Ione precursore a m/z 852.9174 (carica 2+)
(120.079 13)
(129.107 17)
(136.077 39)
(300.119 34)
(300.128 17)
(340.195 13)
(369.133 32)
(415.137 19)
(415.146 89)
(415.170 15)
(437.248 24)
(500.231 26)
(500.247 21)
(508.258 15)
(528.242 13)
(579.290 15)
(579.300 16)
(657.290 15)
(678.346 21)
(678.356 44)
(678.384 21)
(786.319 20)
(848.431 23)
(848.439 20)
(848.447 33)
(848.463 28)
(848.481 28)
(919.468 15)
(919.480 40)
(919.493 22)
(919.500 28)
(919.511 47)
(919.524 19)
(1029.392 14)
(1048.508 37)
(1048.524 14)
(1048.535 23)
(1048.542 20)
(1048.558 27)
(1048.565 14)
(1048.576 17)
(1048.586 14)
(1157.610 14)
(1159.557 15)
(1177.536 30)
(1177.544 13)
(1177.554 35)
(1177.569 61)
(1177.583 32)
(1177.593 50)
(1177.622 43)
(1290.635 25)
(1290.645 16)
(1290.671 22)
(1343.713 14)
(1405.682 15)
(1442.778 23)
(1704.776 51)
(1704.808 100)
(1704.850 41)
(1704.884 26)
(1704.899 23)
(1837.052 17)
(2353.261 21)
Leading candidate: PSDDIEEAGIVAREFG (99%)
Modifications: none | Molecular formula: C73H113N19O28 | Explained intensity: 27% | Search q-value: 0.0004 | Protein match: Cochlin (COCH, O43405) | Protein's organism: Homo sapiens | Observed mass: 1703.820 Da | Residues the ladder does not order: P1-D3, G9-I10, A12-G16
Fragment ions:
(120.079 13) = imm(F)
(129.107 17) = unknown
(136.077 39) = unknown
(300.119 34) = b3
(300.128 17) = unknown
(340.195 13) = unknown
(369.133 32) = unknown
(415.137 19) = unknown
(415.146 89) = b4
(415.170 15) = unknown
(437.248 24) = unknown
(500.231 26) = unknown
(500.247 21) = unknown
(508.258 15) = unknown
(528.242 13) = unknown
(579.290 15) = y5
(579.300 16) = unknown
(657.290 15) = unknown
(678.346 21) = unknown
(678.356 44) = y6
(678.384 21) = unknown
(786.319 20) = b7
(848.431 23) = unknown
(848.439 20) = unknown
(848.447 33) = unknown
(848.463 28) = y8
(848.481 28) = unknown
(919.468 15) = unknown
(919.480 40) = unknown
(919.493 22) = unknown
(919.500 28) = y9
(919.511 47) = unknown
(919.524 19) = unknown
(1029.392 14) = unknown
(1048.508 37) = unknown
(1048.524 14) = unknown
(1048.535 23) = unknown
(1048.542 20) = y10
(1048.558 27) = unknown
(1048.565 14) = unknown
(1048.576 17) = unknown
(1048.586 14) = unknown
(1157.610 14) = unknown
(1159.557 15) = unknown
(1177.536 30) = unknown
(1177.544 13) = unknown
(1177.554 35) = unknown
(1177.569 61) = unknown
(1177.583 32) = y11
(1177.593 50) = unknown
(1177.622 43) = unknown
(1290.635 25) = unknown
(1290.645 16) = unknown
(1290.671 22) = y12
(1343.713 14) = unknown
(1405.682 15) = y13
(1442.778 23) = unknown
(1704.776 51) = unknown
(1704.808 100) = precursor
(1704.850 41) = unknown
(1704.884 26) = unknown
(1704.899 23) = unknown
(1837.052 17) = unknown
(2353.261 21) = unknown

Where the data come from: Derived from Homo sapiens. HLA-DQ-bound peptides were purified with an HLA-DQ-specific antibody from 16 HLA-homozygous B lymphoblastoid cell lines covering 14 frequent HLA-DQ molecules. The data were used to train and evaluate a peptide presentation predictor and to test whether trans-only HLA-DQ alpha/beta variants contribute to the HLA-DQ immunopeptidome. Each cell line's eluate was fractionated by reversed-phase HPLC, and each fraction was run separately. Sample conditions: run type: fraction series; strain: IHW09090; material: HLA-homozygous B lymphoblastoid cells; medium: RPMI with 15% fetal bovine serum and sodium pyruvate; extract: HLA-DQ-bound peptides (SPVL3 antibody affinity eluate); fraction: RP-HPLC fraction 23. The spectra come from peptides that were not subjected to protease digestion. The data come from TripleTOF 5600.